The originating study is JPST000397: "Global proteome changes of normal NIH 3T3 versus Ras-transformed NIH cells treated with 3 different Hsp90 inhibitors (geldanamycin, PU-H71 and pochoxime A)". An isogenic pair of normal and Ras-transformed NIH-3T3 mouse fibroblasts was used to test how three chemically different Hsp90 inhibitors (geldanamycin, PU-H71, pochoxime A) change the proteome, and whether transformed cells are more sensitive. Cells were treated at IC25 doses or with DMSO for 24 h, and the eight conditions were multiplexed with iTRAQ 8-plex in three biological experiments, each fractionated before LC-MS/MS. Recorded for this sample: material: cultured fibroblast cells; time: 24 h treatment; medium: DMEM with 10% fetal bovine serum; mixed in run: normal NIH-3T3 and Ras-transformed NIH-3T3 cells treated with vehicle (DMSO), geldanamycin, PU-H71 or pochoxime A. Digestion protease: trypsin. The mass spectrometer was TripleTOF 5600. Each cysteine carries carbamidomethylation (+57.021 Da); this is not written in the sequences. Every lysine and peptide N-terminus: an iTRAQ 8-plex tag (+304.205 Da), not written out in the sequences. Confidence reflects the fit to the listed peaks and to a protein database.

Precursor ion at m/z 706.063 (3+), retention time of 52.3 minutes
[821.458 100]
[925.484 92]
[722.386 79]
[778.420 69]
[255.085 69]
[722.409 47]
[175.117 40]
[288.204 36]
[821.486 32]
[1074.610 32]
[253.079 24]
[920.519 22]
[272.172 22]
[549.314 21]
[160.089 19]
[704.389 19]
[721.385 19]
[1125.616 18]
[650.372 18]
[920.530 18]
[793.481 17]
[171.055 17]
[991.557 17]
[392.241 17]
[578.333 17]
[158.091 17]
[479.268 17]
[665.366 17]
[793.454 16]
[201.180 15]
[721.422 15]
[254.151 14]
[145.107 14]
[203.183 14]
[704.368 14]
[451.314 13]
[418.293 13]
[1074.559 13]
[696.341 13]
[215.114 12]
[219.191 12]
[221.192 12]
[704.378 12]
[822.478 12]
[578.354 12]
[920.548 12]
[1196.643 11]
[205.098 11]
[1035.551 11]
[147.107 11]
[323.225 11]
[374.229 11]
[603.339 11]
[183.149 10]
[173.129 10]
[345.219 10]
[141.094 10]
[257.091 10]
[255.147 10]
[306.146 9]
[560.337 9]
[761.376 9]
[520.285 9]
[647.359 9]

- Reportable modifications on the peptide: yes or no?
  No, none.

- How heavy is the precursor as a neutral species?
  2115.167 Da; that is (m/z − 1.00728) times 3.

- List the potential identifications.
  SSVSGVVATVFGATGFLGR [0.99]

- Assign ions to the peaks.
  158.09 (y1-NH3) | 175.12 (y1) | 205.10 (int. FG) | 215.11 (y2-NH3) | 345.22 (y3) | 392.24 (b1) | 479.27 (b2) | 549.31 (y5) | 560.34 (b3-H2O) | 578.35 (b3) | 647.36 (b4-H2O) | 650.37 (y6) | 665.37 (b4) | 704.37 (y7-NH3) | 704.39 (b5-H2O) | 721.39 (y7) | 722.41 (b5) | 761.38 (y8-NH3) | 778.42 (y8) | 821.46 (b6) | 920.53 (b7) | 925.48 (y9) | 991.56 (b8) | 1074.61 (b9-H2O) | 1125.62 (y11) | 1196.64 (y12)

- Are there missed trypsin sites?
  Missed cleavages: none.